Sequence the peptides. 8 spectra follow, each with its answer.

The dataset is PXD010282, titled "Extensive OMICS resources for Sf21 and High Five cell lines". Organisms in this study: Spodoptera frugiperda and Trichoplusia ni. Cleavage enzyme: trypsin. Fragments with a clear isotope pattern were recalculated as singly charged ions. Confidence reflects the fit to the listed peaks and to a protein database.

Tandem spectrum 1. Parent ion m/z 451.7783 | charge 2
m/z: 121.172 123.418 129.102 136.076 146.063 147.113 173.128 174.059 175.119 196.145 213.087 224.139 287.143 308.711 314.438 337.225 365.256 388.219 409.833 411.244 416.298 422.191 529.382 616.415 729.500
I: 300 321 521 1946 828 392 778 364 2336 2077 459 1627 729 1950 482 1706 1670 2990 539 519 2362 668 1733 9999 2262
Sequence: [+42.0106]-MISILKR
Estimated confidence: very likely
Next best: [+42.0106]-MLSILKR [long shot]; [+42.0106]-MISLLKR [long shot]
Leucine and isoleucine cannot be told apart here.
Precursor neutral mass: 901.542 Da
Peak identities for the leading candidate: a1 146.063; b1 174.059; y1 175.119; b2 287.143; y5^2+ 308.711; y6^2+ 365.256; y3 416.298; y4 529.382; y5 616.415; y6 729.500

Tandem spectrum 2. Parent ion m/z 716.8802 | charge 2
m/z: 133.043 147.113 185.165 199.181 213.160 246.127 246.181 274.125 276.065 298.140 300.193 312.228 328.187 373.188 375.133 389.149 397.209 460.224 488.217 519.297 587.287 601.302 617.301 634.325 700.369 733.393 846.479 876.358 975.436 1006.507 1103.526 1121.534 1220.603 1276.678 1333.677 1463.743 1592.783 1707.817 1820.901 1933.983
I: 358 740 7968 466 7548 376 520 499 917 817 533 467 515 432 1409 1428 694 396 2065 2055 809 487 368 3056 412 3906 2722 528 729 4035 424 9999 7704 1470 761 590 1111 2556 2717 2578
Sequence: VLVDC[+57.0215]LVDC[+57.0215]LVK
Estimated confidence: near certain
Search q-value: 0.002 | Precursor neutral mass: 1431.746 Da
Peak identities: imm. C(cam) 133.043; y1 147.113; a2 185.165; b2 213.160; y2 246.181; int. DC[+57.0215] 276.065; b3 312.228; int. LVD 328.187; int. C[+57.0215]LV 373.188; int. VDC[+57.0215] 375.133; int. DC[+57.0215]L 389.149; int. LVDC[+57.0215] 488.217; y4 519.297; b5 587.287; y5-NH3 617.301; y5 634.325; b6 700.369; y6 733.393; y7 846.479; y8 1006.507; y9-H2O 1103.526; y9 1121.534; y10 1220.603; y11 1333.677

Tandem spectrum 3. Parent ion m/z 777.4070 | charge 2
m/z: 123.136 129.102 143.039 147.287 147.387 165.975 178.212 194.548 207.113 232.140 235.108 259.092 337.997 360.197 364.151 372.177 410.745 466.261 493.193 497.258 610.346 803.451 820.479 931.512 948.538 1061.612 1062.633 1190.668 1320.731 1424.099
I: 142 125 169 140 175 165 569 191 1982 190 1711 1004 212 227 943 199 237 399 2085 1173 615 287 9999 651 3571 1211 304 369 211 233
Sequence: SFEEIQPLIHQGR
Estimated confidence: near certain
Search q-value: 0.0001 | Precursor neutral mass: 1552.799 Da
Peak identities: a2 207.113; y2 232.140; b2 235.108; int. EE 259.092; y3 360.197; b3 364.151; int. EEI 372.177; y7^2+ 410.745; y8-NH3^2+ 466.261; b4 493.193; y4 497.258; y5 610.346; y7-NH3 803.451; y7 820.479; y8-NH3 931.512; y8 948.538; y9 1061.612; y10 1190.668

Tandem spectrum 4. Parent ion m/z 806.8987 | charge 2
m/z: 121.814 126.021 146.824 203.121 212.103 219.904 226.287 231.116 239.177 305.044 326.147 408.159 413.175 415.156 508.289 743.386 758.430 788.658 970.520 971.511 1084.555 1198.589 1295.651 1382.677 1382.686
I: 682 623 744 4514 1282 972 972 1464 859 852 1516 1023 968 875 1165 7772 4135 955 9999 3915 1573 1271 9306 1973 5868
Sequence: MVSPNNPDHLYVAR
Estimated confidence: near certain
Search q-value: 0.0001 | Precursor neutral mass: 1611.783 Da
Peak identities: a2 203.121; int. PN 212.103; b2 231.116; int. PNN 326.147; int. SPNN 413.175; y4 508.289; y6 758.430; y8 970.520; y9 1084.555; y10 1198.589; y11 1295.651; y12 1382.677

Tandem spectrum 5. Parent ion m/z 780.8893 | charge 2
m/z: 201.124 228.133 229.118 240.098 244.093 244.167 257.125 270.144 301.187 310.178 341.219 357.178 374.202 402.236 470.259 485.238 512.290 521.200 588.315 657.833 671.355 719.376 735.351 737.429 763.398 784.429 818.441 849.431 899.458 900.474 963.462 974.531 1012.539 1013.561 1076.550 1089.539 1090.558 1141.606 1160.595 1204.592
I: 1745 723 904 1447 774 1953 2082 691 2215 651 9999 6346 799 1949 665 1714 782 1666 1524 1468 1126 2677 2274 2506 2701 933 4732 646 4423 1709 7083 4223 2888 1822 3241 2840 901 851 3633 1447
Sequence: LDQQIDIM[+15.9949]WTGPK
Estimated confidence: near certain
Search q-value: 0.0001 | Precursor neutral mass: 1559.764 Da
Peak identities: a2 201.124; b2 229.118; y2 244.167; y3 301.187; b3 357.178; y4 402.236; int. QIDI 470.259; b4 485.238; y5 588.315; y11-H2O^2+ 657.833; y6-CH4SO 671.355; y6 735.351; y8-CH4SO 899.458; y8 963.462; y9 1076.550; y10 1204.592

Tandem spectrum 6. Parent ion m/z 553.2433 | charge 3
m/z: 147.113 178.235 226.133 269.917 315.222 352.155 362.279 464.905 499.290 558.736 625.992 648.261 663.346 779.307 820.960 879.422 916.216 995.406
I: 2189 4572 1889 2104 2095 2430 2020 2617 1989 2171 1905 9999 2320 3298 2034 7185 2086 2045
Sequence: SDRDSSMSEM[+15.9949]QQLK
Estimated confidence: very likely
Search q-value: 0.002 | Precursor neutral mass: 1656.708 Da
Peak identities: y1 147.113; y4-NH3 499.290; b6 648.261; y5 663.346; b7 779.307; y7 879.422

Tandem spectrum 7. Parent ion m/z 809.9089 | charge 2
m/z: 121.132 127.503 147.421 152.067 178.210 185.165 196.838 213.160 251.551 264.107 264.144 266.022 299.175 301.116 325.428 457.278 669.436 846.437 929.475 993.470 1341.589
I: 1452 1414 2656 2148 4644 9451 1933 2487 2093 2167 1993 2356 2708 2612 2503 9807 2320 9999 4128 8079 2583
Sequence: VLGQDLM[+15.9949]SSTNPNVK
Estimated confidence: very likely
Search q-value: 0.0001 | Precursor neutral mass: 1617.803 Da
Peak identities: a2 185.165; b2 213.160; int. GQD 301.116; y4 457.278; y8 846.437; y9 993.470

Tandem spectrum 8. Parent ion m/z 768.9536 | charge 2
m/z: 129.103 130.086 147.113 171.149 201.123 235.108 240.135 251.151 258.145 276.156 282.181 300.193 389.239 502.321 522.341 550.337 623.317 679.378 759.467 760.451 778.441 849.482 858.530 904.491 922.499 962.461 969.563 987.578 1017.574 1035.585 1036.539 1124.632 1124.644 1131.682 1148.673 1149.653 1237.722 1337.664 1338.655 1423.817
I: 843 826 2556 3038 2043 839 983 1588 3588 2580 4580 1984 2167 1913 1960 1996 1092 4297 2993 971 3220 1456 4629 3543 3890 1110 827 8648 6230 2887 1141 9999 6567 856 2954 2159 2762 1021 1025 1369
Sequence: LSVLHEVGSILLEK
Estimated confidence: near certain
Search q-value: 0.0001 | Precursor neutral mass: 1535.893 Da
Peak identities: y1-H2O 129.103; y1-NH3 130.086; y1 147.113; b2 201.123; int. LH 251.151; y2-H2O 258.145; y2 276.156; b3-H2O 282.181; b3 300.193; y3 389.239; y4 502.321; a5 522.341; b5 550.337; b6 679.378; y7 759.467; p-NH3^2+ 760.451; b7 778.441; y8 858.530; b9-H2O 904.491; b9 922.499; y9-H2O 969.563; y9 987.578; b10-H2O 1017.574; b10 1035.585; y10 1124.632; b11 1148.673; y11 1237.722; y13 1423.817